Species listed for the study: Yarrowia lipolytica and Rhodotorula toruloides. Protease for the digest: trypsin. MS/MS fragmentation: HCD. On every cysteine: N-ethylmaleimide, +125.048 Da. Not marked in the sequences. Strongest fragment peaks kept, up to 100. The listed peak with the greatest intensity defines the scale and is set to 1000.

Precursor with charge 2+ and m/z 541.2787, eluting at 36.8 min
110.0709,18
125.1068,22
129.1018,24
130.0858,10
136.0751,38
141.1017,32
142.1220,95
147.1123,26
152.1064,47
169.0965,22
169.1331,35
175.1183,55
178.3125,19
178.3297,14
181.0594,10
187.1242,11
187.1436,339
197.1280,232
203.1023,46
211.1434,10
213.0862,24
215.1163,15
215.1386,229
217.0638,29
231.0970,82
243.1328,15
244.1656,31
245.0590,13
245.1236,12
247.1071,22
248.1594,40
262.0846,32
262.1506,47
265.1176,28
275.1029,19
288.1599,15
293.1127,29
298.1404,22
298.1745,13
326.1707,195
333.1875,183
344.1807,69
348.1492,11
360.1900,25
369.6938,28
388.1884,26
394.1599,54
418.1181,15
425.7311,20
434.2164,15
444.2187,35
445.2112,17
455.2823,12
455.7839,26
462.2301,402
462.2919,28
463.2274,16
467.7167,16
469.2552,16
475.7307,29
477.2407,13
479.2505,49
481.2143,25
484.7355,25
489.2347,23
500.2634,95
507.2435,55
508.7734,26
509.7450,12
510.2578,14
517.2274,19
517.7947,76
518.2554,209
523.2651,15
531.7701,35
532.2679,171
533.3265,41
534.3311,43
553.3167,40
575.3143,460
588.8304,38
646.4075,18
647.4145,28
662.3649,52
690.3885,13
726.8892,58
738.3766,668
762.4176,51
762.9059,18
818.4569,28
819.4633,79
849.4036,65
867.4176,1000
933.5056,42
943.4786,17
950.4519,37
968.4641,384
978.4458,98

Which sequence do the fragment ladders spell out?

The precursor is at m/z 541.2787, its charge is 2+, and its neutral mass is 1080.543 Da.

y-ion series, C-terminus onward, starting at 19.018 (water plus a proton):
y1 175.1183: +156.1005 = R
y2 262.1506: +87.0323 = S
y3 333.1875: +71.0369 = A
y4 462.2301: +129.0426 = E
y5 575.3143: +113.0842 = L/I
y6 738.3766: +163.0623 = Y
y7 867.4176: +129.0410 = E
y8 968.4641: +101.0465 = T
Last y ion to MH+: 113.09 = L/I

Series: b; read from: N-terminus; start: a proton (1.007):
b2 215.1386: +214.1313 = possibly L/I + T (order not shown)
b3 344.1807: +129.0421 = E
b4 507.2435: +163.0628 = Y

Match = LTEYIEASR, mass (calc.) = 1080.545 Da. Note that the steps do not separate L from I.

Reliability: high
Peak assignments:
y1 175.1183
y2 262.1506
y3 333.1875
y4 462.2301
y5 575.3143
y5 2+ 288.1599
y6 738.3766
y6 2+ 369.6938
y7 867.4176
y7 2+ 434.2164
y8 968.4641
y8 2+ 484.7355
b2 215.1386
b3 344.1807
b4 507.2435
y2-NH3 245.1236
y4-H2O 444.2187
y7-H2O 849.4036
y8-H2O 950.4519
y8-H2O 2+ 475.7307
b2-H2O 197.1280
b3-H2O 326.1707
b4-H2O 489.2347
a2 187.1436
a4 479.2505
prec-H2O 2+ 532.2679
int(TE-CO) 203.1023
int(TE-H2O) 213.0862
int(TE) 231.0970
int(IE) 243.1328
int(EY-CO) 265.1176
int(EY-H2O) 275.1029
int(EY) 293.1127
int(TEY) 394.1599
imm Y 136.0751
Likely co-fragmented peptide: M[+15.9949]NGDLATLTK/2 at m/z 540.27, with y1 147.1123, y2 248.1594, b2 262.0846, y4 462.2919, y5 533.3265, y6 646.4075, y8 818.4569